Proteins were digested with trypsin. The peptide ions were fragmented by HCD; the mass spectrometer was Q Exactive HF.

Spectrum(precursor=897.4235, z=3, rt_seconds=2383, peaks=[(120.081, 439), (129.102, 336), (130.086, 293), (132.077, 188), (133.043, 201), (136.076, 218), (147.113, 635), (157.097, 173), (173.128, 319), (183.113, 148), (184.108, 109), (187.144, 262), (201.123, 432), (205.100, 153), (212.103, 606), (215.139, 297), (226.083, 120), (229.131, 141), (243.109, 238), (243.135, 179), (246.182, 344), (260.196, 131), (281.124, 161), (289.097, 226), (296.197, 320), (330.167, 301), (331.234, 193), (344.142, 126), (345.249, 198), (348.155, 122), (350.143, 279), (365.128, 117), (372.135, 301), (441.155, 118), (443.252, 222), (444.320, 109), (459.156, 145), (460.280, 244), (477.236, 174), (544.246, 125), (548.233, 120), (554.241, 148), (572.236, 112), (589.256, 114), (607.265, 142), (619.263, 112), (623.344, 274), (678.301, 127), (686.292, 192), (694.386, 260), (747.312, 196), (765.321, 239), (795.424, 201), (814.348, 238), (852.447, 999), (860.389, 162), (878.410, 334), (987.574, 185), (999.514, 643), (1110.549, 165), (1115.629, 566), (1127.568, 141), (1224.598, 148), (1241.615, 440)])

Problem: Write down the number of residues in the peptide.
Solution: It contains 24 residues.

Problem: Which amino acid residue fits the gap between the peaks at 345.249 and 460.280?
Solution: gap=115.031; residue=aspartate (D); residue mass=115.027

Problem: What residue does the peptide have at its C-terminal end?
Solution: It is lysine (K).

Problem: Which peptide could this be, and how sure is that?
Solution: ISLEFC(cam)GAPNC(cam)SINQFGTAYDVVK
Probability: 0.99
Lower-ranked matches: none in contention

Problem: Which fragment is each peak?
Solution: imm(F) 120.081, y1-H2O 129.102, y1-NH3 130.086, imm(C(cam)) 133.043, imm(Y) 136.076, y1 147.113, y3 2+ 173.128, b2-H2O 183.113, int(PN-CO) 184.108, b2 201.123, int(PN) 212.103, int(LE-CO) 215.139, int(NQ) 243.109, int(LE) 243.135, y2 246.182, int(C(cam)GA) 289.097, b3-H2O 296.197, int(SLE) 330.167, y3 345.249, int(FC(cam)G) 365.128, int(PNC(cam)) 372.135, b4 443.252, y4 460.280, int(SLEF) 477.236, y5 623.344, int(PNC(cam)SIN) 686.292, y7 795.424, y8 852.447, b8 878.410, y9 999.514, y10-NH3 1110.549, y10 1127.568, y11-NH3 1224.598, y11 1241.615